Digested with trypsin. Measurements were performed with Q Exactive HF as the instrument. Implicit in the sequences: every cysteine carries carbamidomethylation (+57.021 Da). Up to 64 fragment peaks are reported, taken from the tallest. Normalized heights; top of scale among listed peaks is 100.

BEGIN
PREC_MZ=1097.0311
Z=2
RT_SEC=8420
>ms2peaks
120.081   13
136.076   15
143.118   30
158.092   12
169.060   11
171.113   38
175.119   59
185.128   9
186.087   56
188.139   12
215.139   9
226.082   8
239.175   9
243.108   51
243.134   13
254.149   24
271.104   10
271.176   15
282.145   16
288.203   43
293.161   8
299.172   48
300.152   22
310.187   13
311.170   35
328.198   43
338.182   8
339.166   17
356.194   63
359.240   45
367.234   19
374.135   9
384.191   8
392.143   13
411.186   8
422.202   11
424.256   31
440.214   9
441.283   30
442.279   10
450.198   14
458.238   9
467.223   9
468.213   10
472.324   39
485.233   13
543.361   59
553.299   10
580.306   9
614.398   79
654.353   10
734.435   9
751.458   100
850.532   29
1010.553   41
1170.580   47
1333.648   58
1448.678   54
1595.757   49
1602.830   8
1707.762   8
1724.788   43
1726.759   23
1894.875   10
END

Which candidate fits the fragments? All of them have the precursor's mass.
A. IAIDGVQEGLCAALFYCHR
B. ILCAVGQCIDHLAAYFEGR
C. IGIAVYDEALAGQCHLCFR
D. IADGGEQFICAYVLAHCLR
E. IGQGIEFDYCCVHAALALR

The answer is IGQGIEFDYCCVHAALALR, option E.

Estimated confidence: 99%
What each peak is:
- y1, 175.119
- y2, 288.203
- y3, 359.240
- y4, 472.324
- y5, 543.361
- y6, 614.398
- y7, 751.458
- y8, 850.532
- y9, 1010.553
- y10, 1170.580
- y11, 1333.648
- y12, 1448.678
- y13, 1595.757
- y14, 1724.788
- b2, 171.113
- b3, 299.172
- b4, 356.194
- y1-17, 158.092
- y7-17, 734.435
- y14-17, 1707.762
- b3-17, 282.145
- b4-18, 338.182
- b4-17, 339.166
- b6-18, 580.306
- a2, 143.118
- a3, 271.176
- a4, 328.198
- int(AL), 185.128
- int(GQ), 186.087
- int(IE-28), 215.139
- int(GQG), 243.108
- int(IE), 243.134
- int(EFD-18), 374.135
- int(EFD), 392.143
- imm(F), 120.081
- imm(Y), 136.076